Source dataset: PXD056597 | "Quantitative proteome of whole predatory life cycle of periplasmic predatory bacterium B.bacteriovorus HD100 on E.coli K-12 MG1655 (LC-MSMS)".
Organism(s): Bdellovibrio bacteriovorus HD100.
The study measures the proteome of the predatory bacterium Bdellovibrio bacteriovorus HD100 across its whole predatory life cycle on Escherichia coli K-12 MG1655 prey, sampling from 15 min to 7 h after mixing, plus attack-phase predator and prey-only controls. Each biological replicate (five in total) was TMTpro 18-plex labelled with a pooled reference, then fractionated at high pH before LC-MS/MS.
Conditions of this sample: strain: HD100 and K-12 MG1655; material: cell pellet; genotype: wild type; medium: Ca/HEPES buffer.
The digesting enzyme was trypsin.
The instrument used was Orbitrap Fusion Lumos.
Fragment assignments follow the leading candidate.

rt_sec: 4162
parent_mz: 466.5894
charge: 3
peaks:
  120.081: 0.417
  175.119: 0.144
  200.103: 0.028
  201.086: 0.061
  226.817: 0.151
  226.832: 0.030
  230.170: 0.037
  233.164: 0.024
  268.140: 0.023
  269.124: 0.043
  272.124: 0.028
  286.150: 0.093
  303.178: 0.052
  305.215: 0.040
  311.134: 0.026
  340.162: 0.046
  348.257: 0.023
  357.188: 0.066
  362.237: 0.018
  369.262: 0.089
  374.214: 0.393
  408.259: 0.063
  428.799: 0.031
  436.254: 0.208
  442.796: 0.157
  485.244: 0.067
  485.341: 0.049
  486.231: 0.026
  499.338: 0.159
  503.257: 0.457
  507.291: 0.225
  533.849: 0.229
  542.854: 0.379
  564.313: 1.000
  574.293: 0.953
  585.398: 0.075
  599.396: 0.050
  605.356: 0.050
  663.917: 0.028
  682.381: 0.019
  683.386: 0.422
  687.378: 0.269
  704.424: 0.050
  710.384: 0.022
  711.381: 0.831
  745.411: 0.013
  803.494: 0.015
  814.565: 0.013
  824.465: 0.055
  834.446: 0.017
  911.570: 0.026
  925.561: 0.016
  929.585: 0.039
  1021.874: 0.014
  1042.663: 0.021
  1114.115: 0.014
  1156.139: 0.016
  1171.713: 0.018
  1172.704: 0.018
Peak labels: 564.313: b(3), 574.293: y(5), 711.381: b(4), 503.257: y(4), 683.386: a(4), 120.081: immonium F, 374.214: y(3), 687.378: y(6), 507.291: b(2), 436.254: b(1), 175.119: y(1), 286.150: y(2)-NH3, 485.244: y(4)-H2O, 357.188: y(3)-NH3, 408.259: a(1), 201.086: int. AE, 824.465: b(5), 303.178: y(2), 305.215: tag ion, 200.103: int. AQ, 272.124: int. AEA, 486.231: y(4)-NH3, 834.446: y(7)
Putative IDs:
* [TMTpro]-MAGFLAEAQR - almost certain, 99%
Chemical formula: C55[13C]7H101N15[15N]2O17S
Theoretical neutral mass: 1396.7458 Da
Precursor error: +0.4 ppm
Explained intensity: 74%
Bond coverage: 9 of 9
Protein: Adenylosuccinate lyase (purB, Q6MLQ8)
Protein positions: 145-154
Species: Bdellovibrio bacteriovorus